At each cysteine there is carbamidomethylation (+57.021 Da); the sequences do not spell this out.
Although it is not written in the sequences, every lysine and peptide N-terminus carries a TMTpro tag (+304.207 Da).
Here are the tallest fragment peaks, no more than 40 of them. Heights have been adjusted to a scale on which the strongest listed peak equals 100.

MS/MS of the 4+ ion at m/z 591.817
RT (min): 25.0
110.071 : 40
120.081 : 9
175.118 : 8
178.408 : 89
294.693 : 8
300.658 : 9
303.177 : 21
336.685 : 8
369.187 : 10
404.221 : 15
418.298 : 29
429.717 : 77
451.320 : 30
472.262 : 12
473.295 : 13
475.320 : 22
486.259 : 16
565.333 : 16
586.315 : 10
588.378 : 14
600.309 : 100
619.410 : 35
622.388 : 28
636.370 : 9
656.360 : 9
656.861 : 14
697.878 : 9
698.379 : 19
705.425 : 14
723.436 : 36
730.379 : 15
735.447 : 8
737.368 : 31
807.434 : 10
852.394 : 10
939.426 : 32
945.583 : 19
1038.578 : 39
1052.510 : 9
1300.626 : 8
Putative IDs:
  LM[Oxidation]ANGVM[Oxidation]GDGHPLFHK (confident, 99%)
Molecular formula: C92[13C]14H168N24[15N]4O28S2; Explained intensity: 25%; Backbone bonds with an ion: 9 of 15; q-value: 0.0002; From protein: Chromodomain-helicase-DNA-binding protein 8 (CHD8, Q9HCK8); Organism: Homo sapiens; Precursor neutral mass: 2363.239 Da; Order not shown by the fragments: N4-G5, V6-M7, G8-H11, P12-L13
Marked peaks:
  451.320 y1
  588.378 y2
  294.693 y2^2
  735.447 y3
  945.583 y5
  473.295 y5^2
  656.360 y9^2
  418.298 b1
  565.333 b2
  636.370 b3
  807.434 b5
  110.071 Imm-H
  120.081 Imm-F
  656.861 y9^2 iso1
Another precursor seems to contribute: GIFTISDHPAEQR (3+, m/z 592.32): y1 175.118, y2 303.177, b2 475.320, y5 600.309, b3 622.388, b4 723.436, y6 737.368, y7 852.394, y8 939.426, b7 1038.578, y9 1052.510, y11 1300.626

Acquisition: Taxonomy: Homo sapiens. enzyme=trypsin. Recorded with HCD fragmentation (instrument: Orbitrap Fusion Lumos).